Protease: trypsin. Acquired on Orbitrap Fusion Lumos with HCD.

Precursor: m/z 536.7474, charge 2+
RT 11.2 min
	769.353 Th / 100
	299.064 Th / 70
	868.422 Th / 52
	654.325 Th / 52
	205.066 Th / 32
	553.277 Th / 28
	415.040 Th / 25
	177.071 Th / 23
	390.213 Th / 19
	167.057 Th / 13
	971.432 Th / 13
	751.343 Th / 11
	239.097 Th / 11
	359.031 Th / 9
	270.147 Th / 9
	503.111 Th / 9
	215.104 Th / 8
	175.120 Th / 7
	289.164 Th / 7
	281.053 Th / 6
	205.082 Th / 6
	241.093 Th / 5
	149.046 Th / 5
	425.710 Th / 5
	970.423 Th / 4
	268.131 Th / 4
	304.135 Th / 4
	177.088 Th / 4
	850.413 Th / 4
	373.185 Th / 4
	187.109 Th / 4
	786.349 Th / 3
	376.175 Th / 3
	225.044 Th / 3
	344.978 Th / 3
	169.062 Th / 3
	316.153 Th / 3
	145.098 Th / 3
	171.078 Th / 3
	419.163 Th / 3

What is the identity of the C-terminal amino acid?
Arginine (R).

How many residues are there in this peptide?
A total of 9 residues.

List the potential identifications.
TCVDTYTNR
Probability correct: 99%
Close rivals: none

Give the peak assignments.
- 175.120: y1
- 177.071: a2
- 187.109: internal VD-CO
- 205.066: b2
- 215.104: internal VD
- 289.164: y2
- 304.135: b3
- 316.153: internal VDT
- 373.185: y3-NH3
- 376.175: y6-H2O++
- 390.213: y3
- 419.163: b4
- 425.710: y7-H2O++
- 553.277: y4
- 654.325: y5
- 751.343: y6-H2O
- 769.353: y6
- 850.413: y7-H2O
- 868.422: y7
- 971.432: y8

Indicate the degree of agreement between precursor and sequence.
That is an error of +13.7 ppm, since the calculated m/z is 536.7400.

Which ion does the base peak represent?
m/z 769.353: y6, the last 6 residues (DTYTNR), charge 1+.

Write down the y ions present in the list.
y1, y2, y3, y4, y5, y6, y7 and y8.

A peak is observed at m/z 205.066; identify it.
m/z 205.066 corresponds to b2, i.e. the first 2 residues (TC), charge 1+.